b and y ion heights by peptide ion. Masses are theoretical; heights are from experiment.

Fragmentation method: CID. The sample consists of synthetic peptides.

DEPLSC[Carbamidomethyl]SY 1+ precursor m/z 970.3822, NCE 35
726.313: 100 [y6]
789.308: 14 [b7]
702.276: 10 [b6]
516.176: 5 [y4]
542.246: 4 [b5]
429.144: 3 [y3]
455.214: 2 [b4]

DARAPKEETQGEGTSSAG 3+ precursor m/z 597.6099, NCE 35
822.877: 100 [b16(2+)]
735.845: 39 [b14(2+)]
779.361: 35 [b15(2+)]
563.778: 22 [b10(2+)]
656.810: 13 [b12(2+)]
479.210: 9 [y6]
499.749: 9 [b9(2+)]
665.274: 9 [y8]

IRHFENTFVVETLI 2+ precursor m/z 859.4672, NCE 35
793.920: 100 [b13(2+)]
737.378: 86 [b12(2+)]
1144.590: 33 [b9]
686.854: 29 [b11(2+)]
1243.658: 29 [b10]
622.333: 14 [b10(2+)]
1045.521: 12 [b8]
572.799: 7 [b9(2+)]
797.405: 7 [b6]
1372.701: 7 [b11]
475.276: 5 [y4]
574.345: 5 [y5]
802.925: 5 [y13(2+)]
554.320: 2 [b4]
673.413: 2 [y6]
683.362: 2 [b5]

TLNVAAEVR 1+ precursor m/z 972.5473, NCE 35
644.373: 100 [y6]
699.367: 100 [b7]
758.416: 100 [y7]
798.436: 100 [b8]
499.287: 67 [b5]
570.325: 67 [b6]
274.187: 33 [y2]
871.500: 33 [y8]

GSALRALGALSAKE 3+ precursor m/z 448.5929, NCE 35
434.225: 100 [y4]
600.359: 46 [y12(2+)]
598.859: 43 [b13(2+)]
335.206: 38 [b7(2+)]
499.293: 37 [b11(2+)]
675.367: 37 [y7]
399.235: 35 [b9(2+)]
547.309: 33 [y5]
430.248: 30 [y9(2+)]
347.193: 24 [y3]
797.463: 21 [b9]
564.840: 18 [y11(2+)]
274.158: 17 [y5(2+)]
669.404: 14 [b7]
485.283: 13 [b5]
508.298: 13 [y10(2+)]
394.729: 12 [y8(2+)]
556.320: 12 [b6]
338.187: 10 [y7(2+)]
148.060: 9 [y1]
329.182: 8 [b4]
363.716: 8 [b8(2+)]
726.426: 8 [b8]
455.777: 7 [b10(2+)]
534.812: 7 [b12(2+)]
618.346: 6 [y6]
276.155: 5 [y2]
309.676: 4 [y6(2+)]
145.061: 2 [b2]
217.616: 2 [y4(2+)]
278.664: 2 [b6(2+)]
910.547: 2 [b10]
1068.616: 2 [b12]

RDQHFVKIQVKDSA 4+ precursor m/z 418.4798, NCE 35
272.135: 100 [b2]
467.261: 53 [y12(3+)]
494.295: 37 [y9(2+)]
567.830: 37 [y10(2+)]
456.246: 23 [b7(2+)]
269.130: 17 [b4(2+)]
400.194: 17 [b3]
392.198: 13 [b6(2+)]
444.761: 13 [y8(2+)]
498.944: 13 [b12(3+)]
527.955: 13 [b13(3+)]
537.253: 13 [b4]
342.664: 10 [b5(2+)]
378.889: 10 [y10(3+)]
519.277: 10 [y5]
380.714: 7 [y7(2+)]
512.788: 7 [b8(2+)]
424.575: 3 [y11(3+)]
505.604: 3 [y13(3+)]
647.336: 3 [y6]